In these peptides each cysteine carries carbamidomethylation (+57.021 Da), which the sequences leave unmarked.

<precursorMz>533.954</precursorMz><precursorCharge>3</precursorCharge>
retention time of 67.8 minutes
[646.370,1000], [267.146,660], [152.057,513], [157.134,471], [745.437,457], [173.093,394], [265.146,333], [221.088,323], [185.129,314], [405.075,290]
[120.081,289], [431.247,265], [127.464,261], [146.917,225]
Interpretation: ALVGDVDNAVLPAW[Trp->Kynurenin]R
Match probability: 0.35
Next best: another sequence or form 0.65
Neutral mass: 1598.840 Da
Ions assigned: y5 at 646.370; y4^2 at 267.146; a2 at 157.134; y6 at 745.437; b2 at 185.129

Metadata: The study's record names Lathyrus oleraceus and Aspergillus oryzae RIB40. Recorded for this sample: material: aqueous extract of colonized pea; time: 7 days; medium: whole yellow pea (solid-state fermentation). Enzyme used for proteolysis: trypsin. The peptides were measured on Orbitrap Exploris 480.